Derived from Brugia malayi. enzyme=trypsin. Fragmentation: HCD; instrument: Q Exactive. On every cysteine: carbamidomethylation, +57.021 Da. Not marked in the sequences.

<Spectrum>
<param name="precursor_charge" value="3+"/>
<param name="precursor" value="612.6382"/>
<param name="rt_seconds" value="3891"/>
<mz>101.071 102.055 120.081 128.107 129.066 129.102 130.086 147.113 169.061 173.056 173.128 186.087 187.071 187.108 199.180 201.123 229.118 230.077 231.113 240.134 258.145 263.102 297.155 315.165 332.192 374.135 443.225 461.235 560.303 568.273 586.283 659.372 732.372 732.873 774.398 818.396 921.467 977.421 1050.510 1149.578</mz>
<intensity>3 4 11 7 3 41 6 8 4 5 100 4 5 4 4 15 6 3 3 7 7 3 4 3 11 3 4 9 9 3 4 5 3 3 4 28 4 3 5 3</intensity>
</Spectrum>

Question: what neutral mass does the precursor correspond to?
1834.893 Da, from (m/z − 1.00728) × 3.

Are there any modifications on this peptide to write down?
Nope.

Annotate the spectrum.
y1 +K	147.113
y3 +GQ	332.192
y4 +E	461.235
y5 +V	560.303
y6 +V	659.372
y7 +D	774.398
y8 +F	921.467
y9 +E	1050.510
y10 +V	1149.578
y13^2 +GEK	732.372
y15^2 +GD	818.396
b2 +SL	201.123
b3 +G	258.145
y1-H2O	129.102
y1-NH3	130.086
y3-NH3	315.165
y4-H2O	443.225
b3-H2O	240.134
a2	173.128
internal-GE-H2O	169.061
internal-GD	173.056
internal-GQ	186.087
internal-GE	187.071
internal-VE	229.118
internal-GDG	230.077
internal-FD	263.102
imm Q	101.071
imm E	102.055
imm F	120.081
y13^2 iso1	732.873

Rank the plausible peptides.
SLGDGEKVEFDVVEGQK (high)